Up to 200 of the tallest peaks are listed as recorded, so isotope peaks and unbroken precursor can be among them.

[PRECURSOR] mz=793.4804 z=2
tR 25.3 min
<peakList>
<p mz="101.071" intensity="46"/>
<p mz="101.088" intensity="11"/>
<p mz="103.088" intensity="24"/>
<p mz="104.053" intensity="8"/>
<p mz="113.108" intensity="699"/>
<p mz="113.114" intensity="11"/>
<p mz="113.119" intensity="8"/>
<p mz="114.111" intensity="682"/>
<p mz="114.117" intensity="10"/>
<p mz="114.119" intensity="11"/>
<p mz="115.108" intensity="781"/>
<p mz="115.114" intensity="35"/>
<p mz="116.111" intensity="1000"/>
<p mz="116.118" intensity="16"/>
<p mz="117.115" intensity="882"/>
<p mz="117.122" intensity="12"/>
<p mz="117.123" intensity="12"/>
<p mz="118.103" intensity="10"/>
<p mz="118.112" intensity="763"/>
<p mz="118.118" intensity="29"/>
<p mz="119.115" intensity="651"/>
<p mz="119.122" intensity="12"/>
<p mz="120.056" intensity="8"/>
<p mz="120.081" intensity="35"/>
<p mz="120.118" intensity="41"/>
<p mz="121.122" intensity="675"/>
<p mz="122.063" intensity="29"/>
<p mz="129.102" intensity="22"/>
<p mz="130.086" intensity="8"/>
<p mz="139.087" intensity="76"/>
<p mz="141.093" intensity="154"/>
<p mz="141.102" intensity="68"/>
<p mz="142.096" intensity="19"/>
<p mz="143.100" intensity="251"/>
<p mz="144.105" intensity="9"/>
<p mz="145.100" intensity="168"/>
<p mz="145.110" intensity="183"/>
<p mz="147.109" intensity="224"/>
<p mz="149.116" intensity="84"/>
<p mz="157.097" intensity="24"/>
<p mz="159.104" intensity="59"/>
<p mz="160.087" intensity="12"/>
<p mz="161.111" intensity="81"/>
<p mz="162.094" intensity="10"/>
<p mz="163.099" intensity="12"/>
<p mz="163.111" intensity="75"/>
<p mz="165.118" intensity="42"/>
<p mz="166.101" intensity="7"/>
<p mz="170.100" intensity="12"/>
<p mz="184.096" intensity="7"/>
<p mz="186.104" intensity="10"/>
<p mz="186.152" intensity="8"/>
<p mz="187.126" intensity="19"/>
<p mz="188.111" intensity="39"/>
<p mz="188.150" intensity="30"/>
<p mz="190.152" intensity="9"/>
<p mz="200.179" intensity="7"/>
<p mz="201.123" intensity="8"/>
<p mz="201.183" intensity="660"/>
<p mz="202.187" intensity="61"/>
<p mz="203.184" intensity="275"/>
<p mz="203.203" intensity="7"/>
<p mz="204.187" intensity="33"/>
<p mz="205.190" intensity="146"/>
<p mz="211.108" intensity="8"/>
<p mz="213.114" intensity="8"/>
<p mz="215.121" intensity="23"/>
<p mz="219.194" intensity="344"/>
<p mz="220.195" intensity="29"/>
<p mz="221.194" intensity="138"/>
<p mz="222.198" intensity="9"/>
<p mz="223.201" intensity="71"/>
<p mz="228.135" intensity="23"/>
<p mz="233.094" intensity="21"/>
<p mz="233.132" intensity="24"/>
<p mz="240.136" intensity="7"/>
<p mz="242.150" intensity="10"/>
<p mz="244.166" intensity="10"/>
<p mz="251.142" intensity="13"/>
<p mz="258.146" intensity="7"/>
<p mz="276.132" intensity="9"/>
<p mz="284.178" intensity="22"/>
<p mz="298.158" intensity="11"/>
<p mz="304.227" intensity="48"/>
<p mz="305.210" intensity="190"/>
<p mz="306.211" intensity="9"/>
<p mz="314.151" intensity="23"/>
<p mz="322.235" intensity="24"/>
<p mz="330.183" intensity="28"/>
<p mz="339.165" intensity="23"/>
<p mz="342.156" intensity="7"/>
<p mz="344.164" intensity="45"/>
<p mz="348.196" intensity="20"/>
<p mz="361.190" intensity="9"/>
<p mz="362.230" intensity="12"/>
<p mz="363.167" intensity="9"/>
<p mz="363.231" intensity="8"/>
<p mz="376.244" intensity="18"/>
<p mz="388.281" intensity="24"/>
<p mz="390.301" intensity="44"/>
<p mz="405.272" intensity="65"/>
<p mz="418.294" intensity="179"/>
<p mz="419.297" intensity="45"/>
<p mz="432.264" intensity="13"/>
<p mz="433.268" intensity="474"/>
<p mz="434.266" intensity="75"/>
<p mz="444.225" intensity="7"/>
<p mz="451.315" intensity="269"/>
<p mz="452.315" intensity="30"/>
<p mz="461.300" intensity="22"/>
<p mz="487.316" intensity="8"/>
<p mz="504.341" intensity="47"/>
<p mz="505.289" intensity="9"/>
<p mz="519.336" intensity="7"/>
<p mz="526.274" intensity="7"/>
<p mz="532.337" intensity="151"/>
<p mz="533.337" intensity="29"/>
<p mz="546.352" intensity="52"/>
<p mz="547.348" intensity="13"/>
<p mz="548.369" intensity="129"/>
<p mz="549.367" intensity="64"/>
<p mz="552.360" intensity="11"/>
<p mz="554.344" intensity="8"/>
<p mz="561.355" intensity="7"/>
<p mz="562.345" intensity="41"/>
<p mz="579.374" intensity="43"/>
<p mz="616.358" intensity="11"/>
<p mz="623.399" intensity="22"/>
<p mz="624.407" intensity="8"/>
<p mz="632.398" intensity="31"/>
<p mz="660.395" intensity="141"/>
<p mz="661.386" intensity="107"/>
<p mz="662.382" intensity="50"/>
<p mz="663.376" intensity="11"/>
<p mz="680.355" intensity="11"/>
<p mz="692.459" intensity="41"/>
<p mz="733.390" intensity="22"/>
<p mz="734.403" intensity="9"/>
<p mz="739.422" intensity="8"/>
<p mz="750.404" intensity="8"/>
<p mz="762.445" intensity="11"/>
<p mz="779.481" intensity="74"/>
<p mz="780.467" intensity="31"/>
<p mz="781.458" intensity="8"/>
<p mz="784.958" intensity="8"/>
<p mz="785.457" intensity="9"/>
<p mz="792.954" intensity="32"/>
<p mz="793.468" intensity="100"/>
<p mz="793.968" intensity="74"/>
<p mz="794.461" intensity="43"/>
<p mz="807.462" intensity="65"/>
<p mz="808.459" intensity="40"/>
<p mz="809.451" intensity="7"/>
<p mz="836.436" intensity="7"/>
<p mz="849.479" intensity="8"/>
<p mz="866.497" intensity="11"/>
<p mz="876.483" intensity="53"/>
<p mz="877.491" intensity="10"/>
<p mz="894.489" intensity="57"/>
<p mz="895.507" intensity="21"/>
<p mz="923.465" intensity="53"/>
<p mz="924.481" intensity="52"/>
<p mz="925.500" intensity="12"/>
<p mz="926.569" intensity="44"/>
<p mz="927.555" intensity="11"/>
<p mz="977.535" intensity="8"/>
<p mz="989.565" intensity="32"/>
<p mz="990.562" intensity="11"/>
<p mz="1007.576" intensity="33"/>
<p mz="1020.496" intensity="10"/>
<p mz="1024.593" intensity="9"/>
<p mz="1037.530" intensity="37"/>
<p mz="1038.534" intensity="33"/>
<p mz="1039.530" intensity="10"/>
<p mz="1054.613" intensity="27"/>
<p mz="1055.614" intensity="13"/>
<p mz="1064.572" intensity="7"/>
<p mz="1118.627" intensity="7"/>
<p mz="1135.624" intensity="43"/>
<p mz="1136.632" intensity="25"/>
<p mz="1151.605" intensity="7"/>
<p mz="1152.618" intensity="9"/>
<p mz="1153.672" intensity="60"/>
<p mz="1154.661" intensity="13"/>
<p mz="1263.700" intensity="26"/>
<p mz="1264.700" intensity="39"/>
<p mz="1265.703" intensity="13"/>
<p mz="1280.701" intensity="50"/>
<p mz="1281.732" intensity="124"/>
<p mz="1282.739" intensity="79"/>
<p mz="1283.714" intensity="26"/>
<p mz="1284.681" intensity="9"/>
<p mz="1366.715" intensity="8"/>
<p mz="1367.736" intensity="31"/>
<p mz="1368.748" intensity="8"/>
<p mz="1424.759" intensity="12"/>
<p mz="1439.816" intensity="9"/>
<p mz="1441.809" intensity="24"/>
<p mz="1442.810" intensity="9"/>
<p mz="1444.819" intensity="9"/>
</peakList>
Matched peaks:
y1 +K[+304.2054]: 451.315
y2 +Q: 579.374
y3 +L: 692.459
y4 +S: 779.481
y6 +QF: 1054.613
y7 +V: 1153.672
b1 +[+304.2054]-Q: 433.268
b2 +V: 532.337
b3 +Q: 660.395
b4 +F: 807.462
b5 +S: 894.489
b6 +L: 1007.576
b7 +Q: 1135.624
y2-NH3: 562.345
b5-H2O: 876.483
b6-H2O: 989.565
a1: 405.272
a2: 504.341
a3: 632.398
a5: 866.497
parent-NH3(2+): 784.958
immonium Q: 101.071
tag ion: 305.210
tag reporter: 113.108
tag reporter: 113.114
tag reporter: 113.119
tag reporter: 114.111
tag reporter: 114.117
tag reporter: 114.119
tag reporter: 115.108
tag reporter: 115.114
tag reporter: 116.111
tag reporter: 116.118
tag reporter: 117.115
tag reporter: 117.122
tag reporter: 118.103
tag reporter: 118.112
tag reporter: 118.118
tag reporter: 119.115
tag reporter: 119.122
tag reporter: 120.118
tag reporter: 121.122
tag ion iso1: 306.211
y1 iso1: 452.315
b2 iso1: 533.337
parent-NH3(2+) iso1: 785.457
b4 iso1: 808.459
b5-H2O iso1: 877.491
b6-H2O iso1: 990.562
y6 iso1: 1055.614
b7 iso1: 1136.632
Candidates, best first:
1) [+304.2054]-QVQFSLQK[+304.2054]	99%
Mods: an iTRAQ 8-plex tag on the N-terminus and an iTRAQ 8-plex tag on K8 | Elemental formula: C58[13C]14H120N18[15N]2O19 | Calculated monoisotopic mass: 1584.9449 Da | Precursor mass error: +0.8 ppm | Matched intensity: 58% | Cleavages seen: 7 of 7 | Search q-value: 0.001 | From protein: Photosystem II lipoprotein Psb27 (psb27, B0JH19) | Organism: Microcystis aeruginosa | Order not fixed by the main ion series: none

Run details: Organism of origin: Microcystis aeruginosa. Recorded for this sample: strain: FACHB-905; material: cells; medium: BG-11 with varied phosphorus; time: 7 days; mixed conditions: phosphorus 5.4 mg/L (2 replicates), 0.054 mg/L (3 replicates), 0 mg/L (3 replicates); fraction: SCX fraction 7. The digest was prepared with trypsin. Setup: Q Exactive HF, HCD.